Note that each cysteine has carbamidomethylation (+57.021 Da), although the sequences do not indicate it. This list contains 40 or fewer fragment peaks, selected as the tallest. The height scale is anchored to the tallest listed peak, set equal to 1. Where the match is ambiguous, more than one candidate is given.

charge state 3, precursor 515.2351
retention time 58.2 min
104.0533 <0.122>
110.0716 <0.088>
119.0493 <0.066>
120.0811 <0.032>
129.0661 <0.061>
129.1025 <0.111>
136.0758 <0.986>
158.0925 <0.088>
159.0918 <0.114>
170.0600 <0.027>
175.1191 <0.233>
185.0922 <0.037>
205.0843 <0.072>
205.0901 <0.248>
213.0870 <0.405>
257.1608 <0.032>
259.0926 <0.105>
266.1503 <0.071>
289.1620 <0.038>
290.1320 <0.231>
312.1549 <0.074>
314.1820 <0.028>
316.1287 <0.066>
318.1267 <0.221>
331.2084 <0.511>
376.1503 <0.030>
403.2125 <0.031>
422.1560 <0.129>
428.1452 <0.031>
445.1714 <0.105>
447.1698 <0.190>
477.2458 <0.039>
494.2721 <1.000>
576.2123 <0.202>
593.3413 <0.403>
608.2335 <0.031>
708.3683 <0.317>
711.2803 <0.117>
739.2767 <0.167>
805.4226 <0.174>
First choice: MWEEYPDVYGVR (secure)
Mods: none; Calculated monoisotopic mass: 1542.6813 Da; Bonds covered: 9 of 11; Protein match: Chromodomain-helicase-DNA-binding protein 2 (CHD2, O14647); Organism: Homo sapiens; Neutral mass: 1542.683 Da
Matched peaks:
y1 175.1191
y3 331.2084
y4 494.2721
y5 593.3413
y6 708.3683
y7 805.4226
y7^2 403.2125
b2 318.1267
b3 447.1698
b4 576.2123
b5 739.2767
y1-NH3 158.0925
y2-NH3 257.1608
y3-NH3 314.1820
y4-NH3 477.2458
a2 290.1320
a5 711.2803
internal PD-CO 185.0922
internal PD 213.0870
internal EE 259.0926
internal PDV 312.1549
internal WE 316.1287
internal YPD 376.1503
internal EEY 422.1560
internal WEE 445.1714
internal WEEY 608.2335
M immonium 104.0533
Y immonium 136.0758
W immonium 159.0918

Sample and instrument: The sample was sourced from Homo sapiens. Experimental condition: strain: U2OS; material: cells; method: Q Exactive HF; fraction: F1. Digestion was done with trypsin. Spectra were acquired by HCD fragmentation.